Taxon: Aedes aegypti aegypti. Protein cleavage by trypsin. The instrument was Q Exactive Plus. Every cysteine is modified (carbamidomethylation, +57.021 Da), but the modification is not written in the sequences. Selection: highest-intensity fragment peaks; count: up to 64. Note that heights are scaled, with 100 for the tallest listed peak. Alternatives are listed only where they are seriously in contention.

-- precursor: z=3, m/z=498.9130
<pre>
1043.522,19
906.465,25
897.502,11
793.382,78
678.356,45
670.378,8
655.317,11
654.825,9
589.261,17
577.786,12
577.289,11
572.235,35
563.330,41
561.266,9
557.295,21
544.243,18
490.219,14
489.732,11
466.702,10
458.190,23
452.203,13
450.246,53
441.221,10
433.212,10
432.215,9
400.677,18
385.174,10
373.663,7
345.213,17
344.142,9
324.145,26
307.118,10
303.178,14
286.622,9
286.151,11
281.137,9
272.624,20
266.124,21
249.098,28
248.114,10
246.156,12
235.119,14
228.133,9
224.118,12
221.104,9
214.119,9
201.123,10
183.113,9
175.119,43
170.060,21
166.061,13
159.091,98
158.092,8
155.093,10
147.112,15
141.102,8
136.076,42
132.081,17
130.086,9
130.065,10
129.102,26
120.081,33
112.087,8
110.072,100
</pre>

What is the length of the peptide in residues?
Residue count: 11.

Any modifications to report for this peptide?
No, none to report.

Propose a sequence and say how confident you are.
WHQHIDDIFQR
How sure: 0.99

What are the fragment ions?
110.072 -> imm H, 112.087 -> imm R-NH3, 120.081 -> imm F, 158.092 -> y1-NH3, 159.091 -> imm W, 175.119 -> y1, 266.124 -> int. HQ, 286.151 -> y2-NH3, 286.622 -> b4-NH3(2+), 303.178 -> y2, 324.145 -> b2, 344.142 -> int. IDD, 400.677 -> b6-NH3(2+), 450.246 -> y3, 452.203 -> b3, 458.190 -> b7-NH3(2+), 466.702 -> b7(2+), 561.266 -> a4, 563.330 -> y4, 572.235 -> b4-NH3, 577.289 -> y9-H2O(2+), 577.786 -> y9-NH3(2+), 589.261 -> b4, 654.825 -> y10(2+), 678.356 -> y5, 793.382 -> y6, 906.465 -> y7, 1043.522 -> y8